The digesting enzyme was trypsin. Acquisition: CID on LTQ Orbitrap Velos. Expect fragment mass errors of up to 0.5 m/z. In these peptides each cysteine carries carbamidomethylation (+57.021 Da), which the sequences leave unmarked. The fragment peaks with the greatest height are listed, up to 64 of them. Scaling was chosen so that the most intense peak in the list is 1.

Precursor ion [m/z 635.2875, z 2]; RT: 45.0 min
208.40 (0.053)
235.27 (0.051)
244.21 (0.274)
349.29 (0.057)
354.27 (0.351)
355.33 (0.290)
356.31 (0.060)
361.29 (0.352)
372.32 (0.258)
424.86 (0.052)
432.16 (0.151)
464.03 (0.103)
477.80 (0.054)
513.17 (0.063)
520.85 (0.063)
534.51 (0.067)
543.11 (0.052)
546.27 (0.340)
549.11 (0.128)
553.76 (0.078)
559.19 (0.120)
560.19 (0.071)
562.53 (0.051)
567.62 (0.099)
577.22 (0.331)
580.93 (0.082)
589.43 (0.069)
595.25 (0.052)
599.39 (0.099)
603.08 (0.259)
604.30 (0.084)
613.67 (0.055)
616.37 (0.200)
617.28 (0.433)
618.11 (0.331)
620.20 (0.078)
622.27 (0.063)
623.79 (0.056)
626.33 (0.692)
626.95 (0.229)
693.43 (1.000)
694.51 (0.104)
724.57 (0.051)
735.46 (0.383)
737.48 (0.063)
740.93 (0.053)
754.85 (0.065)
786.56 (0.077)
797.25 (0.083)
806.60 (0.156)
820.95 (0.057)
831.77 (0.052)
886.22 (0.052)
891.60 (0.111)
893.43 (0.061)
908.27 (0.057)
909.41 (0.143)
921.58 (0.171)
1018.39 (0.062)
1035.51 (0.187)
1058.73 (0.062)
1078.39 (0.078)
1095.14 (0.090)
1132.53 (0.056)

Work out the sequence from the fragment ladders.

Neutral mass 1268.560 Da (precursor m/z 635.2875, 2+).

y series read C-terminus first; origin at water plus a proton (19.018):
y2 361.29: +342.27 = a mass that would fit R + W
y3 432.16: +70.87 = A
y4 546.27: +114.11 = N
y5 693.43: +147.16 = F
y6 806.60: +113.17 = L/I
y7 921.58: +114.98 = D
y8 1035.51: +113.93 = N
Beyond the last y ion, up to the whole peptide (MH+): 234.06 = a mass that would fit A + Y, or F + S, or H + P, or M(+15.99) + S

Here is the b series, read from the N-terminus and starting from a proton (1.007):
b2 235.27: +234.26 = a mass that would fit A + Y, or F + S, or H + P, or M(+15.99) + S
b3 349.29: +114.02 = N
b4 464.03: +114.74 = D
b5 577.22: +113.19 = L/I
b(n) 909.41: +332.19 = residues left unassigned
Final b -> MH+ less water: 342.15 = a mass that would fit R + W

So far the sequence reads (234.26 Da)NDLFNA(342.27 Da), with masses in place of the unread parts. Each L may be isoleucine.

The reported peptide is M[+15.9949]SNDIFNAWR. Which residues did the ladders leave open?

234.26: M[+15.9949]S, 234.067 by calculation
342.27: WR, 342.180 by calculation
Peptide mass: 1268.561 Da (calculated).

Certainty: near certain
Assigned peaks:
b2	235.27
b3	349.29
y2	361.29
y3	432.16
b4	464.03
y4	546.27
b5-H2O	559.19
b5	577.22
precursor-H2O^2	626.33
y5	693.43
y5 13C	694.51
y6	806.60
b8	909.41
y7	921.58
y8	1035.51
b9-NH3	1078.39